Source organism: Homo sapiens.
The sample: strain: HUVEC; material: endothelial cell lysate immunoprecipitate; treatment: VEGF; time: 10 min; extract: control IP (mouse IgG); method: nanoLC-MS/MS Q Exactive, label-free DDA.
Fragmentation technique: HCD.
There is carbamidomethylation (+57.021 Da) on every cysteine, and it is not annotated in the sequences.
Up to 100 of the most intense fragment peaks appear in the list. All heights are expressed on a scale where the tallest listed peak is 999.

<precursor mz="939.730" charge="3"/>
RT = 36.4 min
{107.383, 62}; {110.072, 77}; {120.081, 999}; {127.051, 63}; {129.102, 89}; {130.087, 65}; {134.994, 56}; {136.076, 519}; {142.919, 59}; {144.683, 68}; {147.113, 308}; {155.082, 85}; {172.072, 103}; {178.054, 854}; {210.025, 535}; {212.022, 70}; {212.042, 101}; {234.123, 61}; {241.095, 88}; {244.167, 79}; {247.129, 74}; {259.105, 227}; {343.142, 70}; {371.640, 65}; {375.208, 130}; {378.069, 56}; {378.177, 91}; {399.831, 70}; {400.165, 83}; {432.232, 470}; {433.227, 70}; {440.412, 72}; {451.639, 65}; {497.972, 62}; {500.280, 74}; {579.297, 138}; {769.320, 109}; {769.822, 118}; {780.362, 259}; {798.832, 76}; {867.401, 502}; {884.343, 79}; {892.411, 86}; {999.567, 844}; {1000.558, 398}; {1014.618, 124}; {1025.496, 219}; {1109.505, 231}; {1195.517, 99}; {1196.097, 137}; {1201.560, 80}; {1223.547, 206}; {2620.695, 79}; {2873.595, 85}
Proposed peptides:
  GSNFGGGGSYNDFGNYNNQSSNFGPMK 90%
Modified residues: none; Calculated monoisotopic mass: 2816.1521 Da; Matched intensity: 46%; Bonds covered: 10 of 26; Residues whose order the peaks leave open: G1-N3, F4-Y10, N11-Y16, N18-Q19, S21-N22, P25-M26
What each peak is: immonium F (120.08) | immonium Y (136.08) | y8 (867.40) | y4 (432.23) | y1 (147.11) | y7 (780.36) | y10 (1109.51) | b3 (259.11) | y11 (1223.55) | y5 (579.30) | y3 (375.21) | internal-GN (172.07) | y1-H2O (129.10) | b3-H2O (241.10) | internal-GP (155.08) | b10 (884.34) | y1-NH3 (130.09) | b2-H2O (127.05)